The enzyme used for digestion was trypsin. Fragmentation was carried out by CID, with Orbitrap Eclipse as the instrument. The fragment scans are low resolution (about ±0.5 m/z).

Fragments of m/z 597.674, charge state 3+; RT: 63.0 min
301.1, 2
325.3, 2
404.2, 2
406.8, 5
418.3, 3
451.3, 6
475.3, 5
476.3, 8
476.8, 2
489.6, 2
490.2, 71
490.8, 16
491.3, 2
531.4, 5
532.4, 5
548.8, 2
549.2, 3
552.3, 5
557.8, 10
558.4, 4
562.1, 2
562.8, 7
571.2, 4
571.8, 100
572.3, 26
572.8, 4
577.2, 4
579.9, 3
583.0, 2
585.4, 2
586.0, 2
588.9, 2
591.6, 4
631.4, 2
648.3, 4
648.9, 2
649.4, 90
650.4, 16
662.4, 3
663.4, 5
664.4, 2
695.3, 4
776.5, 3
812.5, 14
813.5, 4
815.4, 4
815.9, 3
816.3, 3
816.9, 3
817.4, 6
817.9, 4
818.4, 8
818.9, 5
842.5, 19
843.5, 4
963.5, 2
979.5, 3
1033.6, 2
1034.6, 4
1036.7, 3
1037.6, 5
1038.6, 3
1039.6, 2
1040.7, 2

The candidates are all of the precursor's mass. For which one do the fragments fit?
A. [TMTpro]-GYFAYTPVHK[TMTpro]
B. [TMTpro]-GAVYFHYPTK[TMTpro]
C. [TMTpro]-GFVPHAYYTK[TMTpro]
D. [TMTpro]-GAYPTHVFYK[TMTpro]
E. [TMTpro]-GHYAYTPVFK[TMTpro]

B; [TMTpro]-GAVYFHYPTK[TMTpro].

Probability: 99%
Identified fragments: 451.3 -> y1, 552.3 -> y2, 649.4 -> y3, 812.5 -> y4, 475.3 -> y5(2+), 548.8 -> y6(2+), 695.3 -> b4, 842.5 -> b5, 979.5 -> b6, 490.2 -> b6(2+), 571.8 -> b7(2+), 650.4 -> y3 13C, 813.5 -> y4 13C, 843.5 -> b5 13C